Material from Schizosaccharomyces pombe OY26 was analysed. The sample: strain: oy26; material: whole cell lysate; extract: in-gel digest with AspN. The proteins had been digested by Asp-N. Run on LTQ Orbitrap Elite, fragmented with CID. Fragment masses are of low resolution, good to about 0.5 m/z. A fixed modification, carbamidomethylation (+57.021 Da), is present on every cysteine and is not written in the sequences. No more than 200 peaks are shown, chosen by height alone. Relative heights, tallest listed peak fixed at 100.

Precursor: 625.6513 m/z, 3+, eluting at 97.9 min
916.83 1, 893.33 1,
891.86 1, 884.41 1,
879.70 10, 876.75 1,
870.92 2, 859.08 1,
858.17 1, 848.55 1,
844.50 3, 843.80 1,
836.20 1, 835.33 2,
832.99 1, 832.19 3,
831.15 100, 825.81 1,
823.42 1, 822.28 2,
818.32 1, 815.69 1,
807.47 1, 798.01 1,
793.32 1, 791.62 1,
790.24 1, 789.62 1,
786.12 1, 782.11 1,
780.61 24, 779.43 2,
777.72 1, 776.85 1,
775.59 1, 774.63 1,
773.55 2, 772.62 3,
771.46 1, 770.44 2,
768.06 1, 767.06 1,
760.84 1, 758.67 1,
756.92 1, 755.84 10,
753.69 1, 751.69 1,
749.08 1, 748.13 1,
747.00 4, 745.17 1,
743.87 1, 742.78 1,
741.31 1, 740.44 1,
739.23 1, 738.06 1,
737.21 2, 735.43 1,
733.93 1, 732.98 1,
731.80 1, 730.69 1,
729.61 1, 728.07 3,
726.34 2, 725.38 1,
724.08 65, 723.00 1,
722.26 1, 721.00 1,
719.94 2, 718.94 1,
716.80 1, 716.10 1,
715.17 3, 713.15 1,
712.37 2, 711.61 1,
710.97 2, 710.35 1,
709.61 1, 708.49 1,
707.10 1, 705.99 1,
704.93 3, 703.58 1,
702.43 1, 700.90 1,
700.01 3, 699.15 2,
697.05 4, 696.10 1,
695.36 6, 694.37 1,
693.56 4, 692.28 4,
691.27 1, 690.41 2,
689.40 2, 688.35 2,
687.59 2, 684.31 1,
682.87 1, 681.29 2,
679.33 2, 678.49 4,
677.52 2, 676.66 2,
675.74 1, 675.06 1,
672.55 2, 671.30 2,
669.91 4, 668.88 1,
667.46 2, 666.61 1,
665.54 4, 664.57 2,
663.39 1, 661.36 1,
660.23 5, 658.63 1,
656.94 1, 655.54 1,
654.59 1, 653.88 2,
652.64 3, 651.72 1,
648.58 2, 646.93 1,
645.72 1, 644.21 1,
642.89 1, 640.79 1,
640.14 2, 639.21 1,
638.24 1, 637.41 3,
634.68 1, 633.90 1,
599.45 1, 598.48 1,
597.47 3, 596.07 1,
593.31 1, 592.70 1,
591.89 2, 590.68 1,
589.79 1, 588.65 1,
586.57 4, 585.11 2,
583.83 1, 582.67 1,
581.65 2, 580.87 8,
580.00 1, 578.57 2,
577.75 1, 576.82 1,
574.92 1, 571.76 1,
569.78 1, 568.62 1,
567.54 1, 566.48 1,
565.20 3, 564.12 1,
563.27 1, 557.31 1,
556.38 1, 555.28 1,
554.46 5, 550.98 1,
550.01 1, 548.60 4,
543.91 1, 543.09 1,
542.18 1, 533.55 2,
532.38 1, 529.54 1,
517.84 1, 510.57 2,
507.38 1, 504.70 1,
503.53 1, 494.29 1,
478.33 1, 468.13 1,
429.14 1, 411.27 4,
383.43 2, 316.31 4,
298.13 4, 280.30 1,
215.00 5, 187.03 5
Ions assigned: 187.03 -> a2 | 215.00 -> b2 | 298.13 -> b3-H2O | 580.87 -> b16-H2O^3+ or b16-NH3^3+ | 695.36 -> y12^2+ | 724.08 -> y13^2+ | 780.61 -> y14^2+ | 831.15 -> y15^2+ | 879.70 -> b16^2+
Interpretation: DVTIGAFSSLHRICEAV (prob. 99%)
Formula: C81H131N23O26S; Theoretical neutral mass: 1873.9356 Da; Matched intensity: 45%; Cleavages seen: 5 of 16; Source protein: ATP-dependent 6-phosphofructokinase (pfk1, O42938); Position in protein: 352-368; Species: Schizosaccharomyces pombe; Measured neutral mass: 1873.932 Da; Stretches of unproven order: D1-V2, A6-A16